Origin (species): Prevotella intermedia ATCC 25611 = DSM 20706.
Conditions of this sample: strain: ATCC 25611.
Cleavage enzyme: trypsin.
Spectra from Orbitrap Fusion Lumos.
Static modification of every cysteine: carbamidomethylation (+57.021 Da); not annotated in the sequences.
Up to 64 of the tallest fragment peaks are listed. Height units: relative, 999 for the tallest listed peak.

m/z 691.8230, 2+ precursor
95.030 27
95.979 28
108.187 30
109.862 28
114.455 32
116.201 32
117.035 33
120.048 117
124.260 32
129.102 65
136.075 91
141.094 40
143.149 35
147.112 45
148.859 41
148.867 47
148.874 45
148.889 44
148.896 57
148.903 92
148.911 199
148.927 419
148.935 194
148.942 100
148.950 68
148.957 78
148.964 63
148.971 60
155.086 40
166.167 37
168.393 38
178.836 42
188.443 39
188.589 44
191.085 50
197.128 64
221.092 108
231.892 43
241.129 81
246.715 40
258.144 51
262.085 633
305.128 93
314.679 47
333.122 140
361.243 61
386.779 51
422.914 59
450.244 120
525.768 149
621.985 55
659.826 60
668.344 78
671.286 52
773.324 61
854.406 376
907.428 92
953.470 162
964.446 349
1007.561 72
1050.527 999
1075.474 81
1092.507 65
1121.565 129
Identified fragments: y1 +K at 147.112, y3 +TL at 361.243, y5 +FC at 668.344, y7 +GE at 854.406, y8 +V at 953.470, y9 +P at 1050.527, y9++ at 525.768, y10 +A at 1121.565, b3 +GGM[Oxidation] at 262.085, b4 +A at 333.122, y1-H2O at 129.102, a4 at 305.128, precursor-CH4SO++ at 659.826, internal-PV at 197.128
Shortlist: {"GGM[Oxidation]APVGEFCTLK": "99%"}
Modified residues: oxidation on M3
Chemical formula: C59H95N15O19S2
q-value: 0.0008
Neutral mass: 1381.631 Da
Stretches of unproven order: G1-M3, G7-E8, F9-C10, T11-L12